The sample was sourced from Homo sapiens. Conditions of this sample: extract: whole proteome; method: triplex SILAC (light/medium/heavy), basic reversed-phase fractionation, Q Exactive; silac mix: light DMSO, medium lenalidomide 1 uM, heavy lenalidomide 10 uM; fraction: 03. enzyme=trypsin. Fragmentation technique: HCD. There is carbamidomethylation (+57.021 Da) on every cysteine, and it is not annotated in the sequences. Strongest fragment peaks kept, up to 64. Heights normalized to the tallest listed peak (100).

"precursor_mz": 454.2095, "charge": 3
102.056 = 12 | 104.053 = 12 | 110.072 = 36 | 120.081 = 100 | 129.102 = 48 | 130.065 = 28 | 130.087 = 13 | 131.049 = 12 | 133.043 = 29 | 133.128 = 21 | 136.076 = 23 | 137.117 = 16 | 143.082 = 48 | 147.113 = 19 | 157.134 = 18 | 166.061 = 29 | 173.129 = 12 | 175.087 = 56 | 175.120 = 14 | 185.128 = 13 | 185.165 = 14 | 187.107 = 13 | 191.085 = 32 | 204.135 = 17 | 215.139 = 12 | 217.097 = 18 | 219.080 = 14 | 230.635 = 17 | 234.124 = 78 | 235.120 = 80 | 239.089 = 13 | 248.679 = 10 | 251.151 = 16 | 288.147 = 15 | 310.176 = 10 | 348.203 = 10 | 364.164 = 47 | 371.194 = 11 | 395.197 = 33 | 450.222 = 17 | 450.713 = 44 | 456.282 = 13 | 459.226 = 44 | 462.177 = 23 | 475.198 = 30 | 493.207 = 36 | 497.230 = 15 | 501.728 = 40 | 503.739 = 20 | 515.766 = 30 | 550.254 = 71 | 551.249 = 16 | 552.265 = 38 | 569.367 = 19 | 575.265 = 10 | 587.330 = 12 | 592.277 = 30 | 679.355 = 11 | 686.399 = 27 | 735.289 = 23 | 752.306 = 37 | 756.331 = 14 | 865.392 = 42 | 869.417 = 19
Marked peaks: 102.06 (immonium E), 110.07 (immonium H), 120.08 (immonium F), 129.10 (y1-H2O), 130.09 (y1-NH3), 133.04 (immonium C(cam)), 147.11 (y1), 187.11 (y2-NH3), 204.14 (y2), 234.12 (a2), 348.20 (internal PHI), 364.16 (y3), 475.20 (y4-H2O), 493.21 (y4), 501.73 (y8^2), 550.25 (y9^2), 592.28 (y5), 752.31 (y6), 865.39 (y7)
Best match: NFPHICVECGK - 99%
Modified residues: only the fixed ones
Chemical formula: C58H89N17O17S2
Calculated monoisotopic mass: 1359.6064 Da
Mass error: +0.2 ppm
Matched intensity: 42%
Bond coverage: 9 of 10
Measured neutral mass: 1359.607 Da